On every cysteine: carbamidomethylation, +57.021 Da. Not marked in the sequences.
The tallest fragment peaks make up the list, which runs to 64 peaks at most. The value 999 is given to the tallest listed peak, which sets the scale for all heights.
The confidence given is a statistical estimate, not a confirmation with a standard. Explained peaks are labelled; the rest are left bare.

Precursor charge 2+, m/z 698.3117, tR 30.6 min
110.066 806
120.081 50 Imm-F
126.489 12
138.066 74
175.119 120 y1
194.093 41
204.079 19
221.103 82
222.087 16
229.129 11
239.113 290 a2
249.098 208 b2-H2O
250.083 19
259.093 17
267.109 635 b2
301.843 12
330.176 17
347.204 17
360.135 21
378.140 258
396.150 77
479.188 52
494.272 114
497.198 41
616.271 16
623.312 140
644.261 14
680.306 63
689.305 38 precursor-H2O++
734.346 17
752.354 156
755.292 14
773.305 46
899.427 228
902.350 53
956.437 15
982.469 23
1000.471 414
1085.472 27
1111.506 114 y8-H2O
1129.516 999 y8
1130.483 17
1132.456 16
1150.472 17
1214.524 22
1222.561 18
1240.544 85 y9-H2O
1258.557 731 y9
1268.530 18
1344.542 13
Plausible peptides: {"HEDMEVWFFR": 0.90}
Mods: none | Species: Sordaria macrospora | Observed mass: 1394.609 Da | Order taken from the database: D3-F9

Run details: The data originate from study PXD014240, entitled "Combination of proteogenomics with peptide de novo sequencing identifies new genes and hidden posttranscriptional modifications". Biological source: Sordaria macrospora. Sample conditions: strain: R19027 (wild type); genotype: wild type; genome: PRJNA391581; material: mycelium; time: 7 days; medium: BMM liquid medium; method: trypsin digestion, pH 8. The digestion used trypsin.